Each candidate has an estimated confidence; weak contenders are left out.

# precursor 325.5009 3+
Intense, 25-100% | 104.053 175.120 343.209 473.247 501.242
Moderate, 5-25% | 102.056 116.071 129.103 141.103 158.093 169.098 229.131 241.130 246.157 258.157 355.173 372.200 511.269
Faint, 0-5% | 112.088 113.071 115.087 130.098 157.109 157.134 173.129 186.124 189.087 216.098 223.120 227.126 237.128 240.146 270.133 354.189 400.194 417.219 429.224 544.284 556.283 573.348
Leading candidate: TRNEMPAR
Confidence: secure
Runners-up: nothing close
Modifications: none; Chemical formula: C38H67N15O13S; Calculated mass: 973.4763 Da; Matched intensity: 86%; Cleavages seen: 6 of 7; Stretches of unproven order: T1-R2
Peak labels: 102.056 (immonium E); 104.053 (immonium M); 112.088 (immonium R-NH3); 141.103 (internal-PA-CO); 157.109 (y1-H2O); 158.093 (y1-NH3); 169.098 (internal-PA); 175.120 (y1); 229.131 (y2-NH3); 240.146 (b2-H2O); 241.130 (b2-NH3); 246.157 (y2); 258.157 (b2); 343.209 (y3); 354.189 (b3-H2O); 355.173 (b3-NH3); 372.200 (b3); 400.194 (internal-RNE); 473.247 (a4); 501.242 (b4)

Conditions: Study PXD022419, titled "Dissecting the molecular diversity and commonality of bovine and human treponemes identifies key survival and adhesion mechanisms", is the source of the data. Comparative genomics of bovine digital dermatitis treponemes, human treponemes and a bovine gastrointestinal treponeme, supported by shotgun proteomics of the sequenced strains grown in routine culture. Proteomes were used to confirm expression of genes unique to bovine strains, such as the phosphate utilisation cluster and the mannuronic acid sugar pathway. Proteolytic enzyme: trypsin. Note that the instrument was Q Exactive.